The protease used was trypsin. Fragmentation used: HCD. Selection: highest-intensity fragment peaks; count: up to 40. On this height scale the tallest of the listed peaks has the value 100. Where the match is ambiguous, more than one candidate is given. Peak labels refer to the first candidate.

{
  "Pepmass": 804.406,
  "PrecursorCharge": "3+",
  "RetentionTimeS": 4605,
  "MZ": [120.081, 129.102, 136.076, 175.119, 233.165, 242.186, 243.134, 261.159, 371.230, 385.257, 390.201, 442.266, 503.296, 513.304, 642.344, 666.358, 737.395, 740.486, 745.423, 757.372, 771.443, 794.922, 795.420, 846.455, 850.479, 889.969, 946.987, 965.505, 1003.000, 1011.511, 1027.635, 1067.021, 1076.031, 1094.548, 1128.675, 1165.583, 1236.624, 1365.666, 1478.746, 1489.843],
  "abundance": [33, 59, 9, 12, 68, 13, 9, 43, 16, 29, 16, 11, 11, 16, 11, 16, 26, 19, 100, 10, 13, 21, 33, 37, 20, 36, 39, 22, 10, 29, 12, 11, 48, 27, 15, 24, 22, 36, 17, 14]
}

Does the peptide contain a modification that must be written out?
Modifications to report: none.

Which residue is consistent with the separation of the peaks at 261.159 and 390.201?
With a residue mass of 129.043, glutamate (E) matches the gap of 129.042.

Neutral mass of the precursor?
(m/z − 1.00728) × 3 = 2410.196 Da.

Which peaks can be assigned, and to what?
y1 175.119, y3 385.257, y7 740.486, y10 1027.635, y11 1128.675, y14 1489.843, y14++ 745.423, y16++ 846.455, y17++ 889.969, y18++ 946.987, y19++ 1011.511, y20++ 1076.031, b2 261.159, b3 390.201, y19-NH3++ 1003.000, y20-H2O++ 1067.021, a2 233.165, internal KI 242.186, internal LE 243.134, imm. F 120.081, imm. Y 136.076

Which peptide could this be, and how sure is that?
FLEENSSDPTYTSSLGGKIPIR
Certainty: 0.99

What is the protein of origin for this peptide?
Ephrin type-B receptor 4 (EPHB4, P54760), residues 764 to 785.